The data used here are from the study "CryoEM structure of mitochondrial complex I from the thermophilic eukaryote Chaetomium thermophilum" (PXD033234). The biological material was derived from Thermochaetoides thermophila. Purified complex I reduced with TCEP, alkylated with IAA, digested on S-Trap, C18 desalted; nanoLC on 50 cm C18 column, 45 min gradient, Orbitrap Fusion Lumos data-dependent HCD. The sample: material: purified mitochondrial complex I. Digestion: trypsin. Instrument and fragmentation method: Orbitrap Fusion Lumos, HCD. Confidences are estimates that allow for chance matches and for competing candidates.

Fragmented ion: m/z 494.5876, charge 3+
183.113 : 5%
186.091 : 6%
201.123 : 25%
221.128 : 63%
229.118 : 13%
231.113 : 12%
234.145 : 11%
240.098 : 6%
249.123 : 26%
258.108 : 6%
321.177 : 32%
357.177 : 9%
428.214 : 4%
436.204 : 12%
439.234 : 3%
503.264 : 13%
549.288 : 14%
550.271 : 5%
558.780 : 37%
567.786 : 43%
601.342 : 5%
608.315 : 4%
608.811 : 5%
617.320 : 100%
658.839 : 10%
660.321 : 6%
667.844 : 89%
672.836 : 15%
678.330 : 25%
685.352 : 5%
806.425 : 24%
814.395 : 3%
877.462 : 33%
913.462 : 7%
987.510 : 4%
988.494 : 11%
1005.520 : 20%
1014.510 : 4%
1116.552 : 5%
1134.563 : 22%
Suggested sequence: FTVEQAKELDSSK [confident]
Theoretical neutral mass: 1480.7409 Da; Precursor error: +0.0 ppm; Intensity explained: 93%; Backbone bonds with an ion: 11 of 12; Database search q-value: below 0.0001; Taxon: Chaetomium thermophilum; Residues whose order the peaks leave open: S12-K13
Peak assignments:
- 234.145: y2+
- 321.177: y3+
- 436.204: y4+
- 549.288: y5+
- 678.330: y6+
- 806.425: y7+
- 877.462: y8+
- 439.234: y8++
- 1005.520: y9+
- 503.264: y9++
- 1134.563: y10+
- 567.786: y10++
- 617.320: y11++
- 667.844: y12++
- 249.123: b2+
- 660.321: y6-H2O+
- 987.510: y9-H2O+
- 988.494: y9-NH3+
- 1116.552: y10-H2O+
- 558.780: y10-H2O++
- 608.315: y11-H2O++
- 608.811: y11-NH3++
- 658.839: y12-H2O++
- 231.113: b2-H2O+
- 221.128: a2+
- 183.113: int(TV-H2O)
- 201.123: int(TV)
- 229.118: int(VE)
- 240.098: int(EQ-H2O)
- 258.108: int(EQ)
- 357.177: int(VEQ)
- 428.214: int(VEQA)